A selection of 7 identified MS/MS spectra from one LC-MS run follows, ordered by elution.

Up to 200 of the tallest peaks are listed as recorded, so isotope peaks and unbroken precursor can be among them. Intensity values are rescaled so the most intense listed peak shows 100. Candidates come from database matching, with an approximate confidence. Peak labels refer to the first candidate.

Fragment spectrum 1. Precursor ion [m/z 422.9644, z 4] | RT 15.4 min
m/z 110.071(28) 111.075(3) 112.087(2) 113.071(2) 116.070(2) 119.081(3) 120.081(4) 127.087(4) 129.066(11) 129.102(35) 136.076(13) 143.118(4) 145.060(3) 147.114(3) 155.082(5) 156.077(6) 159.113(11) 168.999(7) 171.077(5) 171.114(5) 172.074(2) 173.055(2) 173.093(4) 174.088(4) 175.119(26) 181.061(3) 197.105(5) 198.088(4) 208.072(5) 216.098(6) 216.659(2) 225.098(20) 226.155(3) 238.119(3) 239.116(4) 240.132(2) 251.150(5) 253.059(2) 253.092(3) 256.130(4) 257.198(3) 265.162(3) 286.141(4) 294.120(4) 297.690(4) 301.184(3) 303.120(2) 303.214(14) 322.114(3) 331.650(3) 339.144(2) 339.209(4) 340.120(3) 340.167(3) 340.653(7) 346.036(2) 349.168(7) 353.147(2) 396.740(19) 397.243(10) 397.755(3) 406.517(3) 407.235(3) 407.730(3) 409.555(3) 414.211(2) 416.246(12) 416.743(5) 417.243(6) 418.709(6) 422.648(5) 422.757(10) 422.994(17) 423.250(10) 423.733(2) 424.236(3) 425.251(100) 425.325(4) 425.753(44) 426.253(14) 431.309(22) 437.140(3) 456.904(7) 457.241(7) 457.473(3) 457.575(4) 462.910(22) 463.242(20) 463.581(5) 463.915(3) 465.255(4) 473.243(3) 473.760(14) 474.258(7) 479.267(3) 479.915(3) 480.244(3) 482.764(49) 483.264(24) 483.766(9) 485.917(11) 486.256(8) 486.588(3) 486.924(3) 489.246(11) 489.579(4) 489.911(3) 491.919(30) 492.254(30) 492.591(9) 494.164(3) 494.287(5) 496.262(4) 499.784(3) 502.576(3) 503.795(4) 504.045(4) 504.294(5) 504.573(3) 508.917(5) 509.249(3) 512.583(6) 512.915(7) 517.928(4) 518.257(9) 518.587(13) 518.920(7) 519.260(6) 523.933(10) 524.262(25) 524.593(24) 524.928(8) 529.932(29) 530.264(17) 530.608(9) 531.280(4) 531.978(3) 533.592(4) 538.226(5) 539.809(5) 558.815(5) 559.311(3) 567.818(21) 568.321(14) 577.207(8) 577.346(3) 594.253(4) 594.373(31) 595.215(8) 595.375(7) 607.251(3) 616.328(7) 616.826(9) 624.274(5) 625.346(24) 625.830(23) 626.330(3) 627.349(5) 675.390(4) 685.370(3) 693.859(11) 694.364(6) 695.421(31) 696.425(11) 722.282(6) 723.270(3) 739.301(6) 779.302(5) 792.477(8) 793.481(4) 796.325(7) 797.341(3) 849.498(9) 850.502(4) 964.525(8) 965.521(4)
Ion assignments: 175.119 y1+ +R; 303.214 y2+ +K; 431.309 y3+ +K; 594.373 y4+ +Y; 297.690 y4++; 695.421 y5+ +T; 792.477 y6+ +P; 396.740 y6++; 849.498 y7+ +G; 425.251 y7++; 964.525 y8+ +D; 482.764 y8++; 567.818 y10++ +GL; 693.859 y12++ +HD; 462.910 y12+++; 491.919 y13+++ +S; 529.932 y14+++ +N; 216.098 b2+ +TN; 577.346 y4-NH3+; 339.209 y5-H2O++; 416.246 y7-H2O++; 473.760 y8-H2O++; 558.815 y10-H2O++; 616.328 y11-H2O++; 198.088 b2-H2O+; 595.215 b6-NH3+; 418.709 prec-NH3++++; 127.087 internal GP-CO; 143.118 internal GL-CO; 145.060 internal DG-CO; 155.082 internal GP; 171.114 internal GL; 173.055 internal DG; 197.105 internal SH-CO; 225.098 internal SH; 238.119 internal GPT-H2O; 253.092 internal HD; 256.130 internal GPT; 257.198 internal KK; 286.141 internal DGL; 339.144 internal NSH; 110.071 imm. H; 112.087 imm. R-NH3; 136.076 imm. Y; 111.075 imm. H iso1; 397.243 y6++ iso1; 425.753 y7++ iso1; 426.253 y7++ iso2; 463.242 y12+++ iso1; 463.581 y12+++ iso2; 463.915 y12+++ iso3; 474.258 y8-H2O++ iso1; 483.264 y8++ iso1; 483.766 y8++ iso2; 492.254 y13+++ iso1; 492.591 y13+++ iso2; 530.264 y14+++ iso1; 559.311 y10-H2O++ iso1; 568.321 y10++ iso1; 595.375 y4+ iso1; 616.826 y11-H2O++ iso1; 694.364 y12++ iso1; 696.425 y5+ iso1; 793.481 y6+ iso1; 850.502 y7+ iso1; 965.521 y8+ iso1
Plausible peptides: {"TNSHDGLDGPTYKKR": "99%"}

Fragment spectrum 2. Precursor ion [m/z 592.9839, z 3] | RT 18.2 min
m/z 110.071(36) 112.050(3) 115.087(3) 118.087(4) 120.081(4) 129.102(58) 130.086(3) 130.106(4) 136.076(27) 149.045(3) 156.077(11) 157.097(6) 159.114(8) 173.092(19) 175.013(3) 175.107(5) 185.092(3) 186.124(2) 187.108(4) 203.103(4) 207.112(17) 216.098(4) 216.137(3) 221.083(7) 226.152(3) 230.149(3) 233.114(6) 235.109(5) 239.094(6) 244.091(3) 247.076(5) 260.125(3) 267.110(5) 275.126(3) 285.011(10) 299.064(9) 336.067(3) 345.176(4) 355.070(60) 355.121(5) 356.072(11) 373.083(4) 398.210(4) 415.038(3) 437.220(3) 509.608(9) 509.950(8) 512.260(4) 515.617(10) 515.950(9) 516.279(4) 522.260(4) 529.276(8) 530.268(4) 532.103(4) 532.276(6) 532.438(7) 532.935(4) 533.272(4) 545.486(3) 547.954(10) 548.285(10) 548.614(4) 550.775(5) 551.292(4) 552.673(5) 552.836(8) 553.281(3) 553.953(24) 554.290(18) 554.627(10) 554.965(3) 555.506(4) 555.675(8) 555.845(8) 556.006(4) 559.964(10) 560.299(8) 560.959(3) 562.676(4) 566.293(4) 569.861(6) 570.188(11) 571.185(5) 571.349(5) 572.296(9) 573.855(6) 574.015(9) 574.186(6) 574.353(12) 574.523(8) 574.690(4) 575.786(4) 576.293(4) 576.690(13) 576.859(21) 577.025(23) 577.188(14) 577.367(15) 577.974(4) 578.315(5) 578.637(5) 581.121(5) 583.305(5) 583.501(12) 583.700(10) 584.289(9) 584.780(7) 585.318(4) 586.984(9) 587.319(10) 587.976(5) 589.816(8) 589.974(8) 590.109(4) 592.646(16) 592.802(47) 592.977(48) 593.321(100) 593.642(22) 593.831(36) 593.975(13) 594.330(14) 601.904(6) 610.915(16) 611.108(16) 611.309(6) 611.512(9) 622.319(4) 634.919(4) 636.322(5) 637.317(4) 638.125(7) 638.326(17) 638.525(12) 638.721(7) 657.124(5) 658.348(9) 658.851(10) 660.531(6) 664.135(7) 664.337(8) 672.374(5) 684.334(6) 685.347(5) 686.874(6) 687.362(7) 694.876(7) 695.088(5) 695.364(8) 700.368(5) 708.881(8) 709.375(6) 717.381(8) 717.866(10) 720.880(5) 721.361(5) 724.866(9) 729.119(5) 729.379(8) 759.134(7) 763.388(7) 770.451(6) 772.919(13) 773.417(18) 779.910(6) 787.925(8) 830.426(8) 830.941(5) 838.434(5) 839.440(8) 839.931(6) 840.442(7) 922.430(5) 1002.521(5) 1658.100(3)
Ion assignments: 118.087 y1+ +V; 233.114 y2+ +D; 787.925 y14++; 838.434 y15++ +T; 203.103 b2+ +TT; 260.125 b3+ +G; 589.816 b11++; 658.348 b12++ +H; 708.881 b13++ +T; 772.919 b14++ +K; 830.426 b15++ +D; 638.326 y6-H2O+; 185.092 b2-H2O+; 700.368 b13-NH3++; 175.107 a2+; 586.984 prec-H2O+++; 110.071 imm. H; 120.081 imm. F; 587.319 prec-H2O+++ iso1; 658.851 b12++ iso1; 773.417 b14++ iso1
Plausible peptides: {"TTGTTTRRFVGHTKDV": "90%"}

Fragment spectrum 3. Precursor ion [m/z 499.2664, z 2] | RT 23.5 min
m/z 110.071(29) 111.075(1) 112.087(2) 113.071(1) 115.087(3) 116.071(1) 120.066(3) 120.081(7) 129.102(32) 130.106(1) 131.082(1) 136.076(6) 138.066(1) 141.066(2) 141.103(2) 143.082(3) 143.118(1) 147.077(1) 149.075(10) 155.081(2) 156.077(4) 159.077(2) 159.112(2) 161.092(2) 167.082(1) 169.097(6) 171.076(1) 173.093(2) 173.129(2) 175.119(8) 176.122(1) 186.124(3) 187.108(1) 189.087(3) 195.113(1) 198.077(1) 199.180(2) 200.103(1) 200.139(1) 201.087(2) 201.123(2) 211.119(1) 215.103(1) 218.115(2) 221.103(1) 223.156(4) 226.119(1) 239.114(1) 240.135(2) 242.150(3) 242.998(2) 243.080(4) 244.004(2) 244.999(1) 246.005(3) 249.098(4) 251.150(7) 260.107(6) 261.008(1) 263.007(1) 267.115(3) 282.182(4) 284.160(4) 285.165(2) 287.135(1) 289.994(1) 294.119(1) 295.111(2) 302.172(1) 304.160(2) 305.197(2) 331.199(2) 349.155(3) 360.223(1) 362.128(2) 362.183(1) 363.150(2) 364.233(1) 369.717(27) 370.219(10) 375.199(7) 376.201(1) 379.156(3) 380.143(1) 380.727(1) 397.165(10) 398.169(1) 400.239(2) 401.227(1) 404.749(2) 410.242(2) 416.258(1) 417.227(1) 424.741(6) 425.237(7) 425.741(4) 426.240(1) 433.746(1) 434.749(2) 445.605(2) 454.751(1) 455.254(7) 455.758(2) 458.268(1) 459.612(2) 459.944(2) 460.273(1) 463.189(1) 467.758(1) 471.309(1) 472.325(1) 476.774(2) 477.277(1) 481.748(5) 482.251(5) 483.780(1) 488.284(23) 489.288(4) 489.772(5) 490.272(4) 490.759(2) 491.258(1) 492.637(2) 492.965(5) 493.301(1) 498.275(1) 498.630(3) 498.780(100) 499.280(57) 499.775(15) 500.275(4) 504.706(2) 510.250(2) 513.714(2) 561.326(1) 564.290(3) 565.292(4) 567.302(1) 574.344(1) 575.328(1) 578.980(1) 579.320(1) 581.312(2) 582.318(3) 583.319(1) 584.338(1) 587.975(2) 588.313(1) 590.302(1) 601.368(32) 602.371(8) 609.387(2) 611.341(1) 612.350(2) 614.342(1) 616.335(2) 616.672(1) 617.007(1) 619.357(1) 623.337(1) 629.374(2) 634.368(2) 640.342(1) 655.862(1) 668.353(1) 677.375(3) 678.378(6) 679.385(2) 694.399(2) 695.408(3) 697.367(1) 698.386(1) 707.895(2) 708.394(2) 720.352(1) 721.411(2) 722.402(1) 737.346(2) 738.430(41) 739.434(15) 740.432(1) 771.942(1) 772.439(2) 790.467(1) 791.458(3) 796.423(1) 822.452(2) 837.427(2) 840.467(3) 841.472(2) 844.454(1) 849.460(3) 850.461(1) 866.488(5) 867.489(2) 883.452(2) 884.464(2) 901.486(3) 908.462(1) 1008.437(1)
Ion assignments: 304.160 y2+ +RE; 375.199 y3+ +A; 488.284 y4+ +I; 601.368 y5+ +L; 738.430 y6+ +H; 369.717 y6++; 866.488 y7+ +Q; 433.746 y7++; 260.107 b2+ +MQ; 397.165 b3+ +H; 510.250 b4+ +L; 623.337 b5+ +I; 287.135 y2-NH3+; 584.338 y5-NH3+; 849.460 y7-NH3+; 424.741 y7-H2O++; 425.237 y7-NH3++; 243.080 b2-NH3+; 379.156 b3-H2O+; 380.143 b3-NH3+; 417.227 b7-NH3++; 223.156 internal HL-CO; 251.150 internal HL; 364.233 internal HLI; 110.071 imm. H; 112.087 imm. R-NH3; 111.075 imm. H iso1; 370.219 y6++ iso1; 376.201 y3+ iso1; 398.169 b3+ iso1; 425.741 y7-NH3++ iso1; 426.240 y7-NH3++ iso2; 489.288 y4+ iso1; 602.371 y5+ iso1; 739.434 y6+ iso1; 740.432 y6+ iso2; 850.461 y7-NH3+ iso1; 867.489 y7+ iso1
Plausible peptides: {"MQHLIARE": "99%"}

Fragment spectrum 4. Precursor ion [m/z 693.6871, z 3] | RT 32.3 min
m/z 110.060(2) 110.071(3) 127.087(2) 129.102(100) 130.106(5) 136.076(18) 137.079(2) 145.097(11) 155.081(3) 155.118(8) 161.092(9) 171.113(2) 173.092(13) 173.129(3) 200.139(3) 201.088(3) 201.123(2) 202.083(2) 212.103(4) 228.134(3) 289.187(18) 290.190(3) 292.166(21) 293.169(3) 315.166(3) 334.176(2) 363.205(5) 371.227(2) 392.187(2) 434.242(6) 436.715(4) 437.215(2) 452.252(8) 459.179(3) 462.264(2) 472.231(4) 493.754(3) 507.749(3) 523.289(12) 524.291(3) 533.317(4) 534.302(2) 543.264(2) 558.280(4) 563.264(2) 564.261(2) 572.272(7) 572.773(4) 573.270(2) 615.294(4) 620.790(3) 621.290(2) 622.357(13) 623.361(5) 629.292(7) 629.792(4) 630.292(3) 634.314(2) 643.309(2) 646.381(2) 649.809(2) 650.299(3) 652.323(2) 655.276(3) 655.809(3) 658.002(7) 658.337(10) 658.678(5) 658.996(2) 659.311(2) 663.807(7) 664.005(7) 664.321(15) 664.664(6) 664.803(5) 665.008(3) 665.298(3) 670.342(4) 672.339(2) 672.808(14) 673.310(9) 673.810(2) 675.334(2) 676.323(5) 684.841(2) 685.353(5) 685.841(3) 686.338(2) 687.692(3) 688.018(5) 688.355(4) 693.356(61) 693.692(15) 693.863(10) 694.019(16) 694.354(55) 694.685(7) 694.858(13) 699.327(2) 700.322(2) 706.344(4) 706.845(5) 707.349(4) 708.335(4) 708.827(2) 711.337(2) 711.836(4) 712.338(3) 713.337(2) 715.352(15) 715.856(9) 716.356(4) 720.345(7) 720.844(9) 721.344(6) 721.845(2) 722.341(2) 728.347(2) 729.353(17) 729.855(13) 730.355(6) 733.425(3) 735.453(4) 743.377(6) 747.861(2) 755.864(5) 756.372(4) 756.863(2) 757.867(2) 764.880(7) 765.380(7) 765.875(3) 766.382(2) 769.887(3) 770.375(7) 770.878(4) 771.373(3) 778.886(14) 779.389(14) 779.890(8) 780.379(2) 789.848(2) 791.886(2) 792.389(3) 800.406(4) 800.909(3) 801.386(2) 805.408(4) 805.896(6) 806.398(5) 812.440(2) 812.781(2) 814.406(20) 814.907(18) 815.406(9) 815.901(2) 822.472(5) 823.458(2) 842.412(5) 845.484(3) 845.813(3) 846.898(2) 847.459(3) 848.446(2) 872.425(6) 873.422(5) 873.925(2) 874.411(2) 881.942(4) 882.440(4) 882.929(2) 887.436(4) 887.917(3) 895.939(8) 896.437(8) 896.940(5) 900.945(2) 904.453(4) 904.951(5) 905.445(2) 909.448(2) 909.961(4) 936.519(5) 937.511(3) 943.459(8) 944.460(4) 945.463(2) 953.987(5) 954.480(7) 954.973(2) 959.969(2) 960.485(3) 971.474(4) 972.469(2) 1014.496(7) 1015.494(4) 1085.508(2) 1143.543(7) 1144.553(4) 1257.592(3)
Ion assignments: 161.092 y2+ +AA; 289.187 y3+ +K; 145.097 y3++; 452.252 y4+ +Y; 523.289 y5+ +A; 622.357 y6+ +V; 822.472 y8+ +SL; 936.519 y9+ +N; 953.987 y18++; 173.092 b2+ +AT; 459.179 b5+ +GND; 743.377 b7+ +RK; 872.425 b8+ +E; 436.715 b8++; 943.459 b9+ +A; 472.231 b9++; 1014.496 b10+ +A; 507.749 b10++; 1143.543 b11+ +E; 572.272 b11++; 1257.592 b12+ +N; 629.292 b12++; 672.808 b13++ +S; 729.353 b14++ +L; 778.886 b15++ +V; 814.406 b16++ +A; 895.939 b17++ +Y; 434.242 y4-H2O+; 155.081 b2-H2O+; 212.103 b3-H2O+; 563.264 b11-H2O++; 663.807 b13-H2O++; 720.345 b14-H2O++; 720.844 b14-NH3++; 769.887 b15-H2O++; 770.375 b15-NH3++; 805.408 b16-H2O++; 805.896 b16-NH3++; 687.692 prec-H2O+++; 688.018 prec-NH3+++; 693.692 prec+++; 171.113 internal VA; 173.129 internal SL-CO; 200.139 internal KA; 201.088 internal EA; 201.123 internal SL; 202.083 internal NS; 292.166 internal YK; 315.166 internal NSL; 334.176 internal VAY; 363.205 internal AYK; 371.227 internal SLVA; 136.076 imm. Y; 137.079 imm. Y iso1; 290.190 y3+ iso1; 293.169 internal YK iso1; 437.215 b8++ iso1; 524.291 y5+ iso1; 572.773 b11++ iso1; 573.270 b11++ iso2; 623.361 y6+ iso1; 629.792 b12++ iso1; 630.292 b12++ iso2; 673.310 b13++ iso1; 673.810 b13++ iso2; 688.355 prec-NH3+++ iso1; 721.344 b14-NH3++ iso1; 721.845 b14-NH3++ iso2; 722.341 b14-NH3++ iso3; 729.855 b14++ iso1; 730.355 b14++ iso2; 770.878 b15-NH3++ iso1; 771.373 b15-NH3++ iso2; 779.389 b15++ iso1; 779.890 b15++ iso2; 806.398 b16-NH3++ iso1; 814.907 b16++ iso1; 815.406 b16++ iso2; 815.901 b16++ iso3; 873.422 b8+ iso1; 896.437 b17++ iso1; 896.940 b17++ iso2; 944.460 b9+ iso1; 945.463 b9+ iso2; 1015.494 b10+ iso1; 1144.553 b11+ iso1
Plausible peptides: {"ATGNDRKEAAENSLVAYKAA": "99%"}

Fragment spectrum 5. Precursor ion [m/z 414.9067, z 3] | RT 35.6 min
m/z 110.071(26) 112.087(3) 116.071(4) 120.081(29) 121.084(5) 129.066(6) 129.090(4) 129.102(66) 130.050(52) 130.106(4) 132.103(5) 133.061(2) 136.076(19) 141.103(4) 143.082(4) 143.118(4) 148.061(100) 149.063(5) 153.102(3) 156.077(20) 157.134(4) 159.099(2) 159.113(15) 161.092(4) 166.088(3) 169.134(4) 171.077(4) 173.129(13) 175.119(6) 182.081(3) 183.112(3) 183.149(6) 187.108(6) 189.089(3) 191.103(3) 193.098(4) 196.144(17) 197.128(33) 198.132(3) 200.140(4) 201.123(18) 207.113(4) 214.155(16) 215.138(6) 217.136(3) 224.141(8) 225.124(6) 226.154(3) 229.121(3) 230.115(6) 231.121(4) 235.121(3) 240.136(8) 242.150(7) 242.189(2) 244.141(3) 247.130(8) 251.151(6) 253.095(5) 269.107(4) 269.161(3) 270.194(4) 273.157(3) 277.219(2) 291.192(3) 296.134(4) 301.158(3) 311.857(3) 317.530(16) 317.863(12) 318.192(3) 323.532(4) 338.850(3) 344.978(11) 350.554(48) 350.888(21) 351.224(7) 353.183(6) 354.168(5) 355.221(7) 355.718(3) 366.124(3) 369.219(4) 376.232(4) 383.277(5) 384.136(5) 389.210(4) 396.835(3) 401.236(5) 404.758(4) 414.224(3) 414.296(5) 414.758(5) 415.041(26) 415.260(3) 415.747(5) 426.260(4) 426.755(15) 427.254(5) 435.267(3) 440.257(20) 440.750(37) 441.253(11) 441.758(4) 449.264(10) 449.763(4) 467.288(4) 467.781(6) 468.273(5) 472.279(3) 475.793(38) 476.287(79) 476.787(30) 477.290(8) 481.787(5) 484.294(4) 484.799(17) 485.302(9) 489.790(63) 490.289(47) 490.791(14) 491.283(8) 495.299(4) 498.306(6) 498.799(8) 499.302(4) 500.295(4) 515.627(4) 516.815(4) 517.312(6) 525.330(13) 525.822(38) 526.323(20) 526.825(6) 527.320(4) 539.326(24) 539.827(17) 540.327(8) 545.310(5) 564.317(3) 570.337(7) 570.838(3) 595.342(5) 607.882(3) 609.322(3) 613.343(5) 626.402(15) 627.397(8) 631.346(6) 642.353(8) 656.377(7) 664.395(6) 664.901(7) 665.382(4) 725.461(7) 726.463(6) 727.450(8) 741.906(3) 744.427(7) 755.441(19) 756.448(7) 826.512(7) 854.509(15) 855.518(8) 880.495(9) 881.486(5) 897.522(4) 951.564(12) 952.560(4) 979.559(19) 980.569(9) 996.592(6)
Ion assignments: 148.061 y1+ +E; 247.130 y2+ +V; 631.346 y5+ +REV; 744.427 y6+ +L; 242.150 b2+ +QI; 897.522 b7+; 449.264 b7++; 996.592 b8+ +V; 498.799 b8++; 130.050 y1-H2O+; 229.121 y2-H2O+; 613.343 y5-H2O+; 854.509 y7-H2O+; 224.141 b2-H2O+; 225.124 b2-NH3+; 353.183 b3-H2O+; 354.168 b3-NH3+; 595.342 b5-NH3+; 376.232 b6-NH3++; 880.495 b7-NH3+; 440.257 b7-H2O++; 440.750 b7-NH3++; 979.559 b8-NH3+; 489.790 b8-H2O++; 539.326 b9-H2O++; 214.155 a2+; 484.294 internal REVV; 498.306 internal LREV; 112.087 imm. R-NH3; 149.063 y1+ iso1; 441.253 b7-NH3++ iso1; 441.758 b7-NH3++ iso2; 449.763 b7++ iso1; 490.289 b8-H2O++ iso1; 490.791 b8-H2O++ iso2; 499.302 b8++ iso1; 539.827 b9-H2O++ iso1; 540.327 b9-H2O++ iso2; 855.518 y7-H2O+ iso1; 980.569 b8-NH3+ iso1
Plausible peptides: {"QIEKLREVVE": "99%"}

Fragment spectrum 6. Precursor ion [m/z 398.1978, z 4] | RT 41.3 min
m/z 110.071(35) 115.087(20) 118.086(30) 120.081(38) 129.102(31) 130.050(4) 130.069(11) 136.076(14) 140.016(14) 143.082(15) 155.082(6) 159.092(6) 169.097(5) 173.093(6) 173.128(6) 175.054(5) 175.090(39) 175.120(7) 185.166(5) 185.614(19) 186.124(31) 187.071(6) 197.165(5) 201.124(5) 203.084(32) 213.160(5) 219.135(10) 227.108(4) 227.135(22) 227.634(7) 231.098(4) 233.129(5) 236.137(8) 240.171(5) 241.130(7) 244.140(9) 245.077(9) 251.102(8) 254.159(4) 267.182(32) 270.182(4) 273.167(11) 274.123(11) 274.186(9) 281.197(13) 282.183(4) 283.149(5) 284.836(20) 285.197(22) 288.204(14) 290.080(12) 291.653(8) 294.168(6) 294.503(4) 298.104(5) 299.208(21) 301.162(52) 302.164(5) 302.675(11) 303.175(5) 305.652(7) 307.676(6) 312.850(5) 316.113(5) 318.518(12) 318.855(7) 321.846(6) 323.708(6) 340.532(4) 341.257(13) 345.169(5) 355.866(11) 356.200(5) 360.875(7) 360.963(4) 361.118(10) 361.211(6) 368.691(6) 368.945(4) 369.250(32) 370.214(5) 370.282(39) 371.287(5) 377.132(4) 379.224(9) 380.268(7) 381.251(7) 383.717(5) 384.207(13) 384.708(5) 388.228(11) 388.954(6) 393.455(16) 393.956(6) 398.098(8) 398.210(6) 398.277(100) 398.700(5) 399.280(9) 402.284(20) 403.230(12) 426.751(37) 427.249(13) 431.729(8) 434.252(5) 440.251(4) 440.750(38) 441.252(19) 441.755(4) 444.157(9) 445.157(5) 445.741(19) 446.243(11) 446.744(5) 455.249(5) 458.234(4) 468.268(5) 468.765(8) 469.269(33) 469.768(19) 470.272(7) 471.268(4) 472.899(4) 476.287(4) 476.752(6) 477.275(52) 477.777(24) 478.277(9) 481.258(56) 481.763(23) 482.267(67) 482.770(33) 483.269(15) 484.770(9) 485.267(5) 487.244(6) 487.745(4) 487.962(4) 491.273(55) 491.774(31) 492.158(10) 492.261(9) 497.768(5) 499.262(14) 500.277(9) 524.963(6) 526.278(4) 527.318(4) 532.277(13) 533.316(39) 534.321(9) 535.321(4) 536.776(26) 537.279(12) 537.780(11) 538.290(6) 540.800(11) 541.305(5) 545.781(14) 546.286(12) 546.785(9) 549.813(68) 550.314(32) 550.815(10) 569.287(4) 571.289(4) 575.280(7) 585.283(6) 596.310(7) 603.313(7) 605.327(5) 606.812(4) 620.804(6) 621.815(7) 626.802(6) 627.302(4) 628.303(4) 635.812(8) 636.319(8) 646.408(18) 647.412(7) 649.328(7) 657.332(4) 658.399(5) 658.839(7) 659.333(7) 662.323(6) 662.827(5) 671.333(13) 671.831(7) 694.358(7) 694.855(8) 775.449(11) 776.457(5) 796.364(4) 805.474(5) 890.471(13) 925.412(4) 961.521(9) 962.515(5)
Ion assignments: 118.086 y1+ +V; 219.135 y2+ +T; 549.813 y9++; 203.084 b2+ +MA; 274.123 b3+ +A; 377.132 b4+ +C; 492.158 b5+ +D; 201.124 y2-H2O+; 477.275 y4-H2O+; 175.090 a2+; 110.071 imm. H; 136.076 imm. Y; 478.277 y4-H2O+ iso1; 550.314 y9++ iso1; 550.815 y9++ iso2
Plausible peptides: {"MAACDPRHGRYLTV": "90%"}
Likely interfering peptide: SRGPTEADELMKRV, 4+, precursor 397.96. Ions: 244.140 b2+; 274.186 y2+; 301.162 b3+; 402.284 y3+; 499.262 b5+; 628.303 b6+; 646.408 y5+; 775.449 y6+; 961.521 y8+

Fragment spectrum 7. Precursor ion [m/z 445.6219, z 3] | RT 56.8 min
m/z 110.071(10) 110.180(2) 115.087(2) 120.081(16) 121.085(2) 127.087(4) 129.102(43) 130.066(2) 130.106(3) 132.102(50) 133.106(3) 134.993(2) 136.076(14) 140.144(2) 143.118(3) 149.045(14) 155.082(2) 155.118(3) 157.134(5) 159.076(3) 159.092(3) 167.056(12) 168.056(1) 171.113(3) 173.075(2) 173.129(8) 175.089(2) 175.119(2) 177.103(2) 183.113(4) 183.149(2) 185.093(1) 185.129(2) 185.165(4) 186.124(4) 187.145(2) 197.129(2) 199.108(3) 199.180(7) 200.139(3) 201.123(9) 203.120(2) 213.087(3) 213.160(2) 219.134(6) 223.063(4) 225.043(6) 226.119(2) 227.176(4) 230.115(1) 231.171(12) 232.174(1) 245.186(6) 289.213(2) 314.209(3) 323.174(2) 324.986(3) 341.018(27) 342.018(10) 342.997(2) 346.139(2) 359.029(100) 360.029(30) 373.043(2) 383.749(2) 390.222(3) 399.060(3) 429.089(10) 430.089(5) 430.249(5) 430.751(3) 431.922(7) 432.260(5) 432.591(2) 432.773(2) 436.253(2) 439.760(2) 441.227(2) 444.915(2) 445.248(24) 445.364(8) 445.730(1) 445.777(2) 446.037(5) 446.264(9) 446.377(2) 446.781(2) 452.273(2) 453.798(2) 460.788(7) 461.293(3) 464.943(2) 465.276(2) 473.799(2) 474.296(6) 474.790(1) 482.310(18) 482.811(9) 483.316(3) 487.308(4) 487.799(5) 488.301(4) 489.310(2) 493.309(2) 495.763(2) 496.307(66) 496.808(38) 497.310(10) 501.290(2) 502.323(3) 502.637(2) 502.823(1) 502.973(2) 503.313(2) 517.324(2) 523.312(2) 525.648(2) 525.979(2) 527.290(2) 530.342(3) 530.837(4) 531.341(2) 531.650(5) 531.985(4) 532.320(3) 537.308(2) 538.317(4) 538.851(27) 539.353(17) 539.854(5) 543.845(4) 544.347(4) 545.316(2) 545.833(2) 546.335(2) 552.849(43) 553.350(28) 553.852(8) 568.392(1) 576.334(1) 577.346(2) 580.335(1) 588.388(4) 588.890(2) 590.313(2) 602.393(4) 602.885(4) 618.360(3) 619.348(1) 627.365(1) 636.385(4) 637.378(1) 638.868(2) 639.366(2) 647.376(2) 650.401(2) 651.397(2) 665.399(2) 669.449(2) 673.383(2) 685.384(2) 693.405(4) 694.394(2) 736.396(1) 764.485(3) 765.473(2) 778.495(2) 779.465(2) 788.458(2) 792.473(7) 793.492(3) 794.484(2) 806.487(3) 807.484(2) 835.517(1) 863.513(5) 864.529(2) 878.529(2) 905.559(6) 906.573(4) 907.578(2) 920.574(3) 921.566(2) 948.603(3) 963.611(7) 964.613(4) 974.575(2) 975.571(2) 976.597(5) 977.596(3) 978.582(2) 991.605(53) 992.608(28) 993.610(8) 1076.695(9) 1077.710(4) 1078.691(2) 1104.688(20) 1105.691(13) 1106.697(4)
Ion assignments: 132.102 y1+ +L; 231.171 y2+ +V; 200.139 b2+ +KA; 568.392 b5+ +VLR; 383.749 b7++ +TP; 920.574 b9+ +PG; 460.788 b9++; 991.605 b10+ +A; 496.307 b10++; 1104.688 b11+ +L; 552.849 b11++; 213.160 y2-H2O+; 905.559 y9-H2O+; 183.113 b2-NH3+; 452.273 b9-NH3++; 974.575 b10-NH3+; 543.845 b11-H2O++; 963.611 a10+; 1076.695 a11+; 226.119 internal PGA; 323.174 internal PPGA; 436.253 internal PPGAL; 133.106 y1+ iso1; 232.174 y2+ iso1; 461.293 b9++ iso1; 496.808 b10++ iso1; 497.310 b10++ iso2; 544.347 b11-H2O++ iso1; 553.350 b11++ iso1; 553.852 b11++ iso2; 964.613 a10+ iso1; 975.571 b10-NH3+ iso1; 992.608 b10+ iso1; 993.610 b10+ iso2; 1105.691 b11+ iso1; 1106.697 b11+ iso2
Plausible peptides: {"KAVLRTPPGALVL": "99%"}

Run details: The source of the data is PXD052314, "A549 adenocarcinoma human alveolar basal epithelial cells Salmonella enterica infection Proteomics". Species listed for the study: Escherichia coli and Homo sapiens. Conditions of this sample: strain: A549; material: cells. Measurement was carried out with no protease digestion. The instrument was Orbitrap Exploris 480, and the fragmentation method was HCD.